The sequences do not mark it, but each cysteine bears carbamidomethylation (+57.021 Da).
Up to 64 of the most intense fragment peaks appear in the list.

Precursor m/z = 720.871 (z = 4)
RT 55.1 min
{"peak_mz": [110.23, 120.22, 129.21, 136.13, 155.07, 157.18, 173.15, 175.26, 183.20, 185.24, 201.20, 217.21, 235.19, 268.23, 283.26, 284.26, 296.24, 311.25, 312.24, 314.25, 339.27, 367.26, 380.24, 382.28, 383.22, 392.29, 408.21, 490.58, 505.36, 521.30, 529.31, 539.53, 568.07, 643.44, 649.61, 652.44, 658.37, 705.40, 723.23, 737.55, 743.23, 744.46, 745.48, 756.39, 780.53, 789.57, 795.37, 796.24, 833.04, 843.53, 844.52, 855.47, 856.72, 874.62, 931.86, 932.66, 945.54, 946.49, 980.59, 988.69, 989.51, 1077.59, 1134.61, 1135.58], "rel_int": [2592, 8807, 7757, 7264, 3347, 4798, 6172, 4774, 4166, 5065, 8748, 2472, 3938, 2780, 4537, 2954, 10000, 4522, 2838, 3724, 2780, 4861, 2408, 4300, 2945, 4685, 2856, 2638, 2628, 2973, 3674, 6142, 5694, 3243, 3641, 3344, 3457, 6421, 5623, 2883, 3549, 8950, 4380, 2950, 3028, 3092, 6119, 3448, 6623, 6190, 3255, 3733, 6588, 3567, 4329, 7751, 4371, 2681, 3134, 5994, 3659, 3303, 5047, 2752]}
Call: EALALGVNHIDTSDFYGPHVTNQIIR (99%)
PTMs: none
Theoretical neutral mass: 2879.4566 Da
Bond coverage: 17 of 25
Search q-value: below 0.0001
Source protein: Pyridoxine 4-dehydrogenase (pdxI, P25906)
Protein's organism: Escherichia coli
Fragment ions: 175.26 -> y1+, 529.31 -> y4+, 643.44 -> y5+, 744.46 -> y6+, 843.53 -> y7+, 980.59 -> y8+, 1077.59 -> y9+, 1134.61 -> y10+, 780.53 -> y13++, 874.62 -> y15++, 931.86 -> y16++, 988.69 -> y17++, 743.23 -> y19+++, 795.37 -> y21+++, 833.04 -> y22+++, 856.72 -> y23+++, 201.20 -> b2+, 314.25 -> b3+, 173.15 -> a2+, 110.23 -> imm(H), 120.22 -> imm(F), 136.13 -> imm(Y), 745.48 -> y6+ M+1, 844.52 -> y7+ M+1, 1135.58 -> y10+ M+1

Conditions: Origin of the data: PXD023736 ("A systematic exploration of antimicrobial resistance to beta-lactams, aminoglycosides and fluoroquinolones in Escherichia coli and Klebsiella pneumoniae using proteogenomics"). organism=Escherichia coli. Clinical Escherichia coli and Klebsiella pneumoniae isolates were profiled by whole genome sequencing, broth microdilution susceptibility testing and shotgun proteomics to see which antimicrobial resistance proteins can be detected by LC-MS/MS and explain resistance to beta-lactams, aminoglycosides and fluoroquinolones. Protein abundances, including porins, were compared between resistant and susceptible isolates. Cleaved with trypsin. Tandem mass spectra were obtained on Orbitrap Fusion Lumos by means of HCD fragmentation. Fragment tolerance: 0.5 m/z.